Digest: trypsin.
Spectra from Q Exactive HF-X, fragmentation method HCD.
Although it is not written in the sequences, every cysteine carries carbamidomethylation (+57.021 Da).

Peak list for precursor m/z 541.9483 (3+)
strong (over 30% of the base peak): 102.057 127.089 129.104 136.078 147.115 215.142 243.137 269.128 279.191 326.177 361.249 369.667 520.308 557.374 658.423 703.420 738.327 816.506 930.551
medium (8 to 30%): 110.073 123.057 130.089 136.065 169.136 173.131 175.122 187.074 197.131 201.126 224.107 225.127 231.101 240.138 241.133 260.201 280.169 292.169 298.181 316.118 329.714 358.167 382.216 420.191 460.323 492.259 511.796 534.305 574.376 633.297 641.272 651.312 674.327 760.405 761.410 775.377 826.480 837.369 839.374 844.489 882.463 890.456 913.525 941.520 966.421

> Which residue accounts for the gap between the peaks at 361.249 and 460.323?
Between the peaks lies a gap of 99.074, matching valine (V), for which the residue mass is 99.068.

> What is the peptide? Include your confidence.
YKEETEGETPVTIK
Est. probability: 99%
Next best: nothing close

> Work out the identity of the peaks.
immonium E = 102.057, y1-H2O = 129.104, y1-NH3 = 130.089, immonium Y = 136.078, y1 = 147.115, y2 = 260.201, y5 2+ = 279.191, int(TPV-H2O) = 280.169, b2 = 292.169, int(TPV) = 298.181, int(EGE) = 316.118, y6 2+ = 329.714, y3 = 361.249, y4 = 460.323, y5 = 557.374, b5-H2O = 633.297, b5 = 651.312, y6 = 658.423, y8-H2O = 826.480, b7 = 837.369, y8 = 844.489, b8 = 966.421